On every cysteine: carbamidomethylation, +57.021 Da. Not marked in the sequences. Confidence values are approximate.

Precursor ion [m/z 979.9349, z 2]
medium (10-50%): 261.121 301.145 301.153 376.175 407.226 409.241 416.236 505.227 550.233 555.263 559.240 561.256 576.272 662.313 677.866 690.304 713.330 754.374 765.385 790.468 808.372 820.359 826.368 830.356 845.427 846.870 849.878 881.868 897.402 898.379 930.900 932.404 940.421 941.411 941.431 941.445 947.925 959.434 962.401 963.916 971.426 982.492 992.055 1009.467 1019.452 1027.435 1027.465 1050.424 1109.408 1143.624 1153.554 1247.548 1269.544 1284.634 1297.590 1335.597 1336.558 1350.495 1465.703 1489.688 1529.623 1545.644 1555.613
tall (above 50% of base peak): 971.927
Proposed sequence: SVNLM[Oxidation]EQNSNNSAM[Oxidation]PYK
Match confidence: 99%
Modified residues: oxidation on M5 and oxidation on M14 | Calculated mass: 1957.8510 Da | Precursor error: +2.2 ppm | Share of listed intensity explained: 27% | Backbone bonds with an ion: 8 of 16 | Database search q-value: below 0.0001 | Measured neutral mass: 1957.855 Da | Stretches of unproven order: S1-N3, M5-E6, Q7-N8, S12-M14, P15-K17
Peaks accounted for: 301.153 (b3), 407.226 (y3), 505.227 (y9-H2O++), 690.304 (b6), 754.374 (b7-CH4SO), 808.372 (y7-H2O), 826.368 (y7), 932.404 (b8), 940.421 (y8), 971.426 (p-NH3++), 1019.452 (b9), 1027.465 (y9), 1247.548 (b11), 1269.544 (y11), 1545.644 (y13)

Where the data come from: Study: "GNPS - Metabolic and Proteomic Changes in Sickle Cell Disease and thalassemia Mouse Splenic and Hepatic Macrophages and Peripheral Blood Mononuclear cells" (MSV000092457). Organism: Mus musculus. Digestion was done with trypsin. Data acquired on timsTOF Pro 2.